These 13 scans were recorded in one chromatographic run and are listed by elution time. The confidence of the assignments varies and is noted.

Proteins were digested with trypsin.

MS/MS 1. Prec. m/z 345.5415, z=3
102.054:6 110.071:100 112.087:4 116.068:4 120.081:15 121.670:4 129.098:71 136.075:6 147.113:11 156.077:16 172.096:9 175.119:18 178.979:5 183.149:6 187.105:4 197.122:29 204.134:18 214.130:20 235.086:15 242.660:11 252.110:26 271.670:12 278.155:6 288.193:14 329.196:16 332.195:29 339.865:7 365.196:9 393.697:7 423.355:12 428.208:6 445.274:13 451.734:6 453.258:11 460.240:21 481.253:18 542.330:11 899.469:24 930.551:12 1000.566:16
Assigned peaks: 110.071: imm(H) | 147.113: y1+ | 187.105: y2-NH3+ | 204.134: y2+ | 235.086: b2-NH3+ | 252.110: b2+ | 271.670: y6++ | 332.195: y4+ | 339.865: parent-NH3+++ | 365.196: b3+ | 445.274: y5+ | 542.330: y6+
Sequence: NHLKPLGAGK, probability 99%

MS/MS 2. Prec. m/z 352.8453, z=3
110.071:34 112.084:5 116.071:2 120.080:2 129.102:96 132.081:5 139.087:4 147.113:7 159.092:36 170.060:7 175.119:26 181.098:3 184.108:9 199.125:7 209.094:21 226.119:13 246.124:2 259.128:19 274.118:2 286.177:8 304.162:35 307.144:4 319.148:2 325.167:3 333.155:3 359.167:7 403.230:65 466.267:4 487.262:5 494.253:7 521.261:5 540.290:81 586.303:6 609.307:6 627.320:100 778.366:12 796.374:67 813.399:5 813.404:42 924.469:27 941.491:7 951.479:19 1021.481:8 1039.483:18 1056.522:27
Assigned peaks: 110.071: imm(H) | 159.092: imm(W) | 175.119: y1+ | 226.119: b2-H2O+ | 246.124: internal-WS-CO | 274.118: internal-WS | 304.162: y2+ | 403.230: y3+ | 540.290: y4+ | 609.307: y5-H2O+ | 627.320: y5+ | 796.374: y6-NH3+ | 813.399: y6+ | 924.469: y7-NH3+ | 941.491: y7+ | 1056.522: parent+
Sequence: DKWSHVER, probability 99%

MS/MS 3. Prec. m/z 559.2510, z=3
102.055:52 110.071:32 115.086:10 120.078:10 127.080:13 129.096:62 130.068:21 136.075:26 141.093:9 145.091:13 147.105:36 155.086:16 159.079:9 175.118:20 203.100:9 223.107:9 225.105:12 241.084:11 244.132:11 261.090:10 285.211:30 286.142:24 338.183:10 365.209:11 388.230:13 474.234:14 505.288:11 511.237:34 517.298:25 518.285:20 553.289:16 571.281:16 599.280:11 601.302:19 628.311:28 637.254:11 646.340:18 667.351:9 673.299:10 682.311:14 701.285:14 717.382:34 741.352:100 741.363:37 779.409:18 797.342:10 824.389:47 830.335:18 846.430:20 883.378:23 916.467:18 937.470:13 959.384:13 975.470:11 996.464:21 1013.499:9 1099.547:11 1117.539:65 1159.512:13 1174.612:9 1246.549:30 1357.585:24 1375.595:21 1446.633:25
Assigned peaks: 102.055: imm(E) | 110.071: imm(H) | 338.183: b3+ | 518.285: y4+ | 646.340: y5+ | 673.299: a6+ | 701.285: b6+ | 717.382: y6+ | 830.335: b7+ | 846.430: y7+ | 959.384: b8+ | 975.470: y8+
Sequence: LSHM[Oxidation]SEEEAQEELK, probability 90%

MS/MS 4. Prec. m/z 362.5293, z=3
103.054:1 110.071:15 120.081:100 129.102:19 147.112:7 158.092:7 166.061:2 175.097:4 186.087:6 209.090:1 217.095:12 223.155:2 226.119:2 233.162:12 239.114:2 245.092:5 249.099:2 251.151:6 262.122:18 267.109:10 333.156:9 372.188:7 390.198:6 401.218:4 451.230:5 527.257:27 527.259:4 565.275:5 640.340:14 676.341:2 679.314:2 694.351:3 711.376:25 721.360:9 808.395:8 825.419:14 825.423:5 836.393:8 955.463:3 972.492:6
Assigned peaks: 110.071: imm(H) | 120.081: imm(F) | 129.102: y1-H2O+ | 147.112: y1+ | 158.092: internal-NA-CO | 186.087: internal-NA | 223.155: internal-IH-CO | 233.162: a2+ | 239.114: internal-HE-CO | 249.099: internal-HE-H2O | 251.151: internal-IH | 267.109: internal-HE | 333.156: internal-FNA | 372.188: y3-H2O+ | 390.198: y3+ | 451.230: internal-AIHE | 527.257: y4+ | 640.340: y5+ | 694.351: y6-NH3+ | 711.376: y6+ | 808.395: b7-NH3+ | 825.423: b7+ | 955.463: y8-NH3+ | 972.492: y8+
Sequence: IFNAIHENK, probability 99%

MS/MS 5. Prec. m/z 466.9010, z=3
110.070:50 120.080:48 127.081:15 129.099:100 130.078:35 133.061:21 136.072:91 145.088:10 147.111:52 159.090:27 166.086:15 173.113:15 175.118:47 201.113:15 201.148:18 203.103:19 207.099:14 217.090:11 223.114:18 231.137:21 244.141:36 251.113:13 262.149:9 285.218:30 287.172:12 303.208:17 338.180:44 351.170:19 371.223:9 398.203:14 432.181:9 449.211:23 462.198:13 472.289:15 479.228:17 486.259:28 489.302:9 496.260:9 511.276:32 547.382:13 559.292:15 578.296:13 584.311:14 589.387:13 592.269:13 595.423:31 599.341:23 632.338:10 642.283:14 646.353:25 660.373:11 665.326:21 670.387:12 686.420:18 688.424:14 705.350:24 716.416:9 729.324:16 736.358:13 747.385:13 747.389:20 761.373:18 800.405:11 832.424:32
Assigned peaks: 147.111: y1+ | 287.172: y3-CH4SO+ | 351.170: y3+ | 462.198: y4-NH3+ | 479.228: y4+ | 486.259: b4+ | 578.296: y10++ | 599.341: b5+ | 642.283: y5+ | 665.326: y6-CH4SO+ | 670.387: b6+ | 729.324: y6+ | 736.358: y7-CH4SO+
Sequence: KDELIASYQGM[Oxidation]K, probability 90%

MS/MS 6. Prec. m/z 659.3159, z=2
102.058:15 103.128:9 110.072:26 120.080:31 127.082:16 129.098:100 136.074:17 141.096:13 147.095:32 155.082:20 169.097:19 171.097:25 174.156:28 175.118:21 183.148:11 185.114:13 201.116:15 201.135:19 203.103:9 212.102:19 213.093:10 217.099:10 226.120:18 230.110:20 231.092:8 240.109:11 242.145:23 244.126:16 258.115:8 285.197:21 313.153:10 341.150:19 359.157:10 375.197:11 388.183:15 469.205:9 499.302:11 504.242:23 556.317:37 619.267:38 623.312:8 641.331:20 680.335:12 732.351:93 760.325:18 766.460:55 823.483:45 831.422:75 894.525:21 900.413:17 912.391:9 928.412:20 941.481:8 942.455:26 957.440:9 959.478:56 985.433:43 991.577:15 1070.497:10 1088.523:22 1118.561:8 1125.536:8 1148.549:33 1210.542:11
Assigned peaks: 175.118: y1+ | 212.102: b3-H2O+ | 230.110: b3+ | 341.150: b4-H2O+ | 359.157: b4+ | 375.197: y3+ | 469.205: b5-H2O+ | 504.242: y4+ | 619.267: y5+ | 732.351: y6+ | 831.422: y7+ | 941.481: y8-H2O+ | 942.455: y8-NH3+ | 959.478: y8+ | 1070.497: y9-H2O+ | 1088.523: y9+
Sequence: GATEQVLDEAER, probability 99%
Further peaks fit a co-eluting peptide: SGDRGETGPAGPAGPIGPVGAR (3+, m/z 659.34): 499.302: y5+ | 556.317: y6+ | 760.325: b8+ | 766.460: y8+ | 823.483: y9+ | 928.412: b10+ | 985.433: b11+ | 1210.542: b14+

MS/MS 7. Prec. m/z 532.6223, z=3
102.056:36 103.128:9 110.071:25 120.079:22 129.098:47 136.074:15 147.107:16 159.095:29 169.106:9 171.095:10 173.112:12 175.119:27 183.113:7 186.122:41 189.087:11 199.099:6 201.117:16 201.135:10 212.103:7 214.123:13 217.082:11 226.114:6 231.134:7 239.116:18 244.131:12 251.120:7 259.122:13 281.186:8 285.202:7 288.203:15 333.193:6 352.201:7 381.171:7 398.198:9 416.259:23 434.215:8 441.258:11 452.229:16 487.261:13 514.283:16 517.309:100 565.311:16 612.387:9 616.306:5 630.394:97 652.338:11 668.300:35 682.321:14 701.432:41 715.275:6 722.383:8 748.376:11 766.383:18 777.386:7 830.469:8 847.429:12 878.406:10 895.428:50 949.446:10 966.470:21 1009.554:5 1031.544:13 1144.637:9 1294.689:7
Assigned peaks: 102.056: imm(E) | 110.071: imm(H) | 175.119: y1+ | 186.122: a2+ | 214.123: b2+ | 239.116: internal-TH | 288.203: y2+ | 352.201: internal-THI | 416.259: y3+ | 434.215: b4-H2O+ | 452.229: b4+ | 517.309: y4+ | 565.311: b5+ | 612.387: y5-H2O+ | 630.394: y5+ | 652.338: b6+ | 701.432: y6+ | 748.376: b7-H2O+ | 766.383: b7+ | 830.469: y7+ | 878.406: b8-NH3+ | 895.428: b8+ | 949.446: b9-NH3+ | 966.470: b9+ | 1031.544: y9+ | 1144.637: y10+
Sequence: NVTHISNEALTQIR, probability 99%

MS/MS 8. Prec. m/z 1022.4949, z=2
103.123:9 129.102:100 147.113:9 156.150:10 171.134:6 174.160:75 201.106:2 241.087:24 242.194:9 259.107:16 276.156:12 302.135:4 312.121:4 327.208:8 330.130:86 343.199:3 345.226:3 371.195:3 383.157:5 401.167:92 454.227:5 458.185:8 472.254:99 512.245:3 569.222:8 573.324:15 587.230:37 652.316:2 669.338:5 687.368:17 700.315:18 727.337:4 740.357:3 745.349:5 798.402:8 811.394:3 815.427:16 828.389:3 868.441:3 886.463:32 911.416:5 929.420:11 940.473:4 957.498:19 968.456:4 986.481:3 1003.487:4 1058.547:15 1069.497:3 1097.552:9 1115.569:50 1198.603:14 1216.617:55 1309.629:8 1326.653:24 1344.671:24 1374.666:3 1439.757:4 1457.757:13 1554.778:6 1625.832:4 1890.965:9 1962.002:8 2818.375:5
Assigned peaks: 129.102: y1-H2O+ | 147.113: y1+ | 276.156: y2+ | 302.135: a3+ | 312.121: b3-H2O+ | 330.130: b3+ | 343.199: internal-LQT | 371.195: internal-AADL | 383.157: b4-H2O+ | 401.167: b4+ | 569.222: b6-H2O+ | 573.324: y5+ | 587.230: b6+ | 687.368: y6+ | 700.315: b7+ | 798.402: y7-NH3+ | 815.427: y7+ | 886.463: y8+ | 911.416: b9-H2O+ | 929.420: b9+ | 940.473: y9-NH3+ | 957.498: y9+ | 1058.547: y10+ | 1097.552: y11-H2O+ | 1115.569: y11+ | 1198.603: y12-H2O+ | 1216.617: y12+ | 1326.653: y13-H2O+ | 1344.671: y13+ | 1439.757: y14-H2O+ | 1457.757: y14+ | 1554.778: y15-H2O+
Sequence: [Acetyl]-SEAAADLQTGTAAQNTPVEK, probability 99%

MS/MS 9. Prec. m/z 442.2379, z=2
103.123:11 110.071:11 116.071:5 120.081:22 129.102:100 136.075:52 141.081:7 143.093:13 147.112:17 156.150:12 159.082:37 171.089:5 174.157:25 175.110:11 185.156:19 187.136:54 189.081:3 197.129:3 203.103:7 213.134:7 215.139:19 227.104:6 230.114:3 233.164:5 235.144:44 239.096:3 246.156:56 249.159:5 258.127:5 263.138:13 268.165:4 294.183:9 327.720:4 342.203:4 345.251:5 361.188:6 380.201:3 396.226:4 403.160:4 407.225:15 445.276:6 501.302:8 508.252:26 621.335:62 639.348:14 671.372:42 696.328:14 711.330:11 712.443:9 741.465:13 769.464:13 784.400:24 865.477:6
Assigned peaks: 120.081: imm(F) | 136.075: imm(Y) | 235.144: a2+ | 246.156: y2+ | 263.138: b2+ | 361.188: y3+ | 508.252: y4+ | 621.335: y5+ | 784.400: y6+
Sequence: VYIFDAR, probability 50%; VYLFDAR, probability 50%
These differ only by I and L, which have the same mass.

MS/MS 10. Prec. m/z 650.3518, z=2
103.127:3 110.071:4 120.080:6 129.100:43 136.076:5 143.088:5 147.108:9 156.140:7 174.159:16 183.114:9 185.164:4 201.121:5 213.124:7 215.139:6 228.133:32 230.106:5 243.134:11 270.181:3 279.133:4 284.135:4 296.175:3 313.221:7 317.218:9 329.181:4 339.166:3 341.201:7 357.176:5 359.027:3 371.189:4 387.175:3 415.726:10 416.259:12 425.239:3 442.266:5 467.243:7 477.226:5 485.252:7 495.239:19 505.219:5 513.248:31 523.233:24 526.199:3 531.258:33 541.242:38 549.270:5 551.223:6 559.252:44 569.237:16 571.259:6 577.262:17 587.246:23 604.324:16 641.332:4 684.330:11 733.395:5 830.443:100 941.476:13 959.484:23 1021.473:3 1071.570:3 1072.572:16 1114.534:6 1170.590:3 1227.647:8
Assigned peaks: 228.133: b3+ | 270.181: internal-GVL | 317.218: y3+ | 415.726: y8++ | 733.395: y7+ | 830.443: y8+ | 941.476: y9-H2O+ | 959.484: y9+ | 1072.572: y10+
Sequence: AGVLEPEGMVGIK, probability 90%

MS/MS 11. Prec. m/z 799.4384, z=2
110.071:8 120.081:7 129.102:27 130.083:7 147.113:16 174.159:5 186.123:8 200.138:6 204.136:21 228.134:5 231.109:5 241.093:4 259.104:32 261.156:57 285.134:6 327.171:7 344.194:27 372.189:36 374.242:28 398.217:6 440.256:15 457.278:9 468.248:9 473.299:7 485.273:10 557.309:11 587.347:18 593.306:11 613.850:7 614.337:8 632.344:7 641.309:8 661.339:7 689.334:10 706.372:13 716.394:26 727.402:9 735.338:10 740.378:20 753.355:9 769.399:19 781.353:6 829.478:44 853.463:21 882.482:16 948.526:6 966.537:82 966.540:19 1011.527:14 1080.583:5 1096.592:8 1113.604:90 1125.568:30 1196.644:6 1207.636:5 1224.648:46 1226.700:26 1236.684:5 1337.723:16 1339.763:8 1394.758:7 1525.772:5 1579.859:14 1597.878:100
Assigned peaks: 110.071: imm(H) | 120.081: imm(F) | 129.102: y1-H2O+ | 147.113: y1+ | 186.123: y2-H2O+ | 200.138: internal-NL-CO | 204.136: y2+ | 228.134: internal-NL | 231.109: a3+ | 241.093: b3-H2O+ | 259.104: b3+ | 261.156: y3+ | 285.134: internal-FH | 344.194: a4+ | 372.189: b4+ | 374.242: y4+ | 398.217: internal-LFH | 457.278: a5+ | 468.248: b5-NH3+ | 485.273: b5+ | 557.309: y10++ | 587.347: y6+ | 613.850: y11++ | 614.337: b6-H2O+ | 632.344: b6+ | 716.394: y7+ | 727.402: y13++ | 769.399: b7+ | 829.478: y8+ | 882.482: b8+ | 948.526: y9-H2O+ | 966.537: y9+ | 1011.527: b9+ | 1096.592: y10-NH3+ | 1113.604: y10+ | 1125.568: b10+ | 1196.644: a11+ | 1224.648: b11+ | 1226.700: y11+ | 1337.723: b12+ | 1339.763: y12+ | 1394.758: b13+ | 1597.878: parent+
Sequence: GSNLLFHLENVLGGK, probability 99%

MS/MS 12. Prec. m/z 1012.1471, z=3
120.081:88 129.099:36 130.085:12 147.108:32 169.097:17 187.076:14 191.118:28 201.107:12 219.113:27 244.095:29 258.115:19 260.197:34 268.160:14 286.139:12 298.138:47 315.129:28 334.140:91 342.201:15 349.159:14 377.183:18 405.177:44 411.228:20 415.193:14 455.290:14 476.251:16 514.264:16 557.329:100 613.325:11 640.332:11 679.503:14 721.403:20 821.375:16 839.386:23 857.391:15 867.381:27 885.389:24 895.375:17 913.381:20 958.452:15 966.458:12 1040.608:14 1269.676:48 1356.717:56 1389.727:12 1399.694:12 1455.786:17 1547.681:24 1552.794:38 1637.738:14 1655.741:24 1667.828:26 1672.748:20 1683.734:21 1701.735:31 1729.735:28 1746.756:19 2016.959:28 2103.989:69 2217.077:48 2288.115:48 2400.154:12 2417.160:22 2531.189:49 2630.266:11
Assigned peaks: 120.081: imm(F) | 130.085: y1-NH3+ | 169.097: internal-PA | 191.118: a2+ | 219.113: b2+ | 244.095: internal-NE | 260.197: y2+ | 286.139: internal-DAV | 298.138: internal-PAE | 315.129: internal-NEA | 334.140: b3+ | 377.183: a4+ | 405.177: b4+ | 557.329: y5+ | 1040.608: y9+ | 1389.727: y12+ | 1552.794: y13+ | 1667.828: y14+ | 2016.959: y17+ | 2103.989: y18+ | 2217.077: y19+ | 2288.115: y20+ | 2417.160: y21+ | 2531.189: y22+ | 2630.266: y23+
Sequence: FADAVNEALSSFDDYSFDRDVLPAELK, probability 99%

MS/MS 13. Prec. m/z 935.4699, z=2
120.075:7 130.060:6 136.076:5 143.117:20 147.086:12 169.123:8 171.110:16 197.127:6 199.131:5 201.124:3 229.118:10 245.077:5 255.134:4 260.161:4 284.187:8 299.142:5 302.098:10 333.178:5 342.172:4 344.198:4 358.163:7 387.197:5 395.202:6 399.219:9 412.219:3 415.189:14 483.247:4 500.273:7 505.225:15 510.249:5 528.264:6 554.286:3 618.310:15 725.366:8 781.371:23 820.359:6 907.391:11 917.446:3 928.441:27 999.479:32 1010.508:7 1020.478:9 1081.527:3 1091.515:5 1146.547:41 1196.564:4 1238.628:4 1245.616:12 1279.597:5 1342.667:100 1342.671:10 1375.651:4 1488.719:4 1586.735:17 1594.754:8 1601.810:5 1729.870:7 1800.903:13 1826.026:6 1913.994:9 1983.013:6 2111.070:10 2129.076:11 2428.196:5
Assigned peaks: 136.076: imm(Y) | 143.117: a2+ | 171.110: b2+ | 197.127: internal-PV | 201.124: internal-LD-CO | 229.118: internal-LD | 245.077: internal-DE | 302.098: internal-DAD | 333.178: y3+ | 344.198: internal-PVF | 358.163: internal-LDE | 399.219: b4+ | 500.273: a5+ | 505.225: y5+ | 528.264: b5+ | 618.310: y6+ | 725.366: internal-PVFAFY | 781.371: y7+ | 928.441: y8+ | 999.479: y9+ | 1146.547: y10+ | 1245.616: y11+ | 1342.667: y12+ | 1586.735: y14+
Sequence: GLLDEPVFAFYLGDADK, probability 99%
Further peaks fit a co-eluting peptide: NTIGLAVTAGIPTPAFSTALSFYDGYR (3+, m/z 935.15): 395.202: y3+ | 820.359: y6+ | 907.391: y7+ | 1020.478: y8+ | 1091.515: y9+ | 1279.597: y11+ | 1594.754: y14+